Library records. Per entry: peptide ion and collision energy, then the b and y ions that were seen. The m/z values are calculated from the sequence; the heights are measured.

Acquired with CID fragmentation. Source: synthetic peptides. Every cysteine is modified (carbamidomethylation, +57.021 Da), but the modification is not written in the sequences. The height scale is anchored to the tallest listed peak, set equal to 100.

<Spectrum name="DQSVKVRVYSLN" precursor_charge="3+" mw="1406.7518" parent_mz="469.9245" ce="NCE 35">
<m_z>133.061 244.093 333.177 425.743 430.193 456.767 538.298 539.324 581.814 582.840 638.356</m_z>
<relInt>2.0 5.1 1.0 2.0 1.0 1.0 7.1 6.1 12.2 8.2 100.0</relInt>
<label>"y1" "b2" "y3" "y7++" "b4" "b8++" "b9++" "y9++" "b10++" "y10++" "b11++"</label>
</Spectrum>

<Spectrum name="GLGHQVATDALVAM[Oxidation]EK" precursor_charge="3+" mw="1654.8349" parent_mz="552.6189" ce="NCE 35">
<m_z>212.099 276.155 297.152 332.182 353.694 382.706 389.212 423.191 440.220 446.726 475.738 493.252 494.228 497.250 532.280 532.768 582.302 592.320 593.296 617.333 663.357 690.851 706.380 714.861 743.372 755.372 764.405 777.417 879.432 892.444 950.469 993.492 1063.553 1064.529</m_z>
<relInt>1.0 4.0 5.0 2.0 11.0 4.0 3.0 28.0 14.0 3.0 67.0 2.0 83.0 9.0 88.0 38.0 87.0 5.0 100.0 24.0 7.0 10.0 33.0 2.0 2.0 12.0 5.0 8.0 3.0 4.0 11.0 2.0 5.0 3.0</relInt>
<label>"y3++" "y2" "y5++" "b7++" "y6++" "b8++" "y7++" "y3" "b9++" "y8++" "b10++" "b5" "y4" "y9++" "b11++" "y10++" "y11++" "b6" "y5" "b13++" "b7" "b14++" "y6" "y13++" "y14++" "b15++" "b8" "y7" "b9" "y8" "b10" "y9" "b11" "y10"</label>
</Spectrum>

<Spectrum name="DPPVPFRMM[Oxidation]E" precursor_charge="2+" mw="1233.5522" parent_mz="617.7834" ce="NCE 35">
<m_z>213.087 295.096 310.140 405.219 409.208 413.683 426.136 470.739 506.261 511.744 544.257 560.270 582.237 653.329 729.306 809.430 826.359 925.427 940.471 1022.480 1087.506</m_z>
<relInt>4.0 3.0 13.0 2.0 41.0 5.0 3.0 7.0 2.0 15.0 14.0 25.0 6.0 2.0 2.0 3.0 100.0 4.0 4.0 21.0 6.0</relInt>
<label>"b2" "y2" "b3" "b7++" "b4" "y6++" "y3" "b8++" "b5" "y8++" "b9++" "y9++" "y4" "b6" "y5" "b7" "y6" "y7" "b8" "y8" "b9"</label>
</Spectrum>

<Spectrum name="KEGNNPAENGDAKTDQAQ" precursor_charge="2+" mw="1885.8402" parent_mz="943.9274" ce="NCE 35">
<m_z>315.166 346.172 429.209 461.199 543.252 562.247 588.760 640.305 663.308 672.805 690.342 711.342 729.826 761.379 771.345 786.848 815.359 835.374 840.385 870.893 876.406 879.880 933.427 954.428 1011.449 1047.470 1126.476 1176.513 1197.513 1247.550 1325.608 1344.603 1426.656 1458.646 1541.683 1572.688 1629.710 1669.741</m_z>
<relInt>4.0 6.0 4.0 1.0 15.0 8.0 1.0 3.0 2.0 5.0 25.0 14.0 3.0 100.0 21.0 2.0 10.0 12.0 61.0 55.0 6.0 25.0 37.0 12.0 4.0 24.0 97.0 12.0 32.0 4.0 31.0 53.0 3.0 4.0 33.0 1.0 5.0 3.0</relInt>
<label>"b3" "y3" "b4" "y4" "b5" "y5" "y11++" "b6" "b13++" "y13++" "y6" "b7" "y14++" "y7" "b15++" "y15++" "y16++" "b16++" "b8" "b17++" "y8" "y17++" "y9" "b9" "b10" "y10" "b11" "y11" "b12" "y12" "b13" "y13" "b14" "y14" "b15" "y15" "y16" "b16"</label>
</Spectrum>

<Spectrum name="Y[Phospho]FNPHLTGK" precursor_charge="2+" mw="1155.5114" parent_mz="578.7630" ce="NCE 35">
<m_z>204.134 209.637 278.166 305.182 326.692 383.714 391.105 418.266 426.676 457.248 477.199 505.148 505.710 555.325 602.201 652.378 739.260 766.421 852.344 913.489 953.392 1010.413</m_z>
<relInt>5.0 1.0 4.0 13.0 3.0 7.0 29.0 13.0 1.0 6.0 8.0 15.0 14.0 17.0 2.0 100.0 11.0 44.0 15.0 3.0 7.0 9.0</relInt>
<label>"y2" "y4++" "y5++" "y3" "y6++" "y7++" "b2" "y4" "b6++" "y8++" "b7++" "b3" "b8++" "y5" "b4" "y6" "b5" "y7" "b6" "y8" "b7" "b8"</label>
</Spectrum>

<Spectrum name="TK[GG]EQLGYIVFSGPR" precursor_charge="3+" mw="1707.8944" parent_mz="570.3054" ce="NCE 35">
<m_z>175.119 272.172 282.150 329.193 331.685 344.193 386.203 388.227 416.225 467.735 469.758 473.235 498.269 524.277 554.811 563.294 601.294 647.346 662.362 683.362 690.862 714.378 719.372 767.899 771.400 775.446 804.431 934.463 938.509 1047.547 1146.615</m_z>
<relInt>3.0 9.0 2.0 81.0 8.0 3.0 2.0 8.0 34.0 23.0 9.0 4.0 1.0 100.0 3.0 75.0 4.0 47.0 67.0 6.0 89.0 8.0 19.0 1.0 7.0 13.0 3.0 18.0 2.0 11.0 1.0</relInt>
<label>"y1" "y2" "y5++" "y3" "y6++" "b2" "b6++" "y7++" "y4" "b7++" "y8++" "b3" "y9++" "b8++" "y10++" "y5" "b4" "b10++" "y6" "y12++" "b11++" "b5" "b12++" "b13++" "b6" "y7" "y13++" "b7" "y8" "b8" "b9"</label>
</Spectrum>

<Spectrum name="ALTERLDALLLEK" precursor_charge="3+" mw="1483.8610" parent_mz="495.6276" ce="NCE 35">
<m_z>185.128 286.176 389.239 400.219 435.738 502.324 600.353 615.408 650.877 669.885 686.445 801.472</m_z>
<relInt>8.0 1.0 5.0 2.0 1.0 7.0 4.0 3.0 100.0 1.0 5.0 1.0</relInt>
<label>"b2" "b3" "y3" "b7++" "b8++" "y4" "y10++" "y5" "y11++" "b12++" "y6" "y7"</label>
</Spectrum>

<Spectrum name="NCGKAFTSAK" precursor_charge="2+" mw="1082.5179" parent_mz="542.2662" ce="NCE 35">
<m_z>218.150 275.081 305.182 332.102 405.229 406.230 460.197 469.213 485.245 531.234 553.298 624.335 678.303 752.430 779.350 809.452 866.383 937.420</m_z>
<relInt>4.3 34.8 8.7 17.4 8.7 21.7 8.7 4.3 73.9 8.7 21.7 87.0 8.7 17.4 8.7 100.0 4.3 21.7</relInt>
<label>"y2" "b2" "y3" "b3" "y8++" "y4" "b4" "b9++" "y9++" "b5" "y5" "y6" "b6" "y7" "b7" "y8" "b8" "b9"</label>
</Spectrum>

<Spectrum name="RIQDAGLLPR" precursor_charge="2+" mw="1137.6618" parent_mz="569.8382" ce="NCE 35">
<m_z>175.119 272.172 385.256 398.251 482.782 498.340 513.278 555.361 584.315 626.398 641.337 741.425 754.421 867.505 869.484 964.557 982.568</m_z>
<relInt>5.0 6.0 2.0 3.0 2.0 29.0 89.0 7.0 1.0 100.0 12.0 5.0 10.0 23.0 5.0 4.0 8.0</relInt>
<label>"y1" "y2" "y3" "b3" "b9++" "y4" "b4" "y5" "b5" "y6" "b6" "y7" "b7" "b8" "y8" "b9" "y9"</label>
</Spectrum>

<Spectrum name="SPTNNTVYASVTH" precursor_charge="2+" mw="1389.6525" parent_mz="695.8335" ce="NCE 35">
<m_z>257.124 286.140 356.193 388.701 400.183 443.225 496.246 514.226 553.267 603.791 615.273 652.318 677.325 714.342 776.394 877.441 948.442 991.484 1035.474 1105.527 1134.543 1206.575 1235.590</m_z>
<relInt>7.0 3.0 4.0 1.0 5.0 13.0 5.0 16.0 4.0 10.0 9.0 25.0 100.0 5.0 25.0 16.0 3.0 12.0 4.0 9.0 3.0 6.0 3.0</relInt>
<label>"y2" "b3" "y3" "y7++" "b4" "y4" "y9++" "b5" "y10++" "y11++" "b6" "y12++" "y6" "b7" "y7" "y8" "b9" "y9" "b10" "y10" "b11" "y11" "b12"</label>
</Spectrum>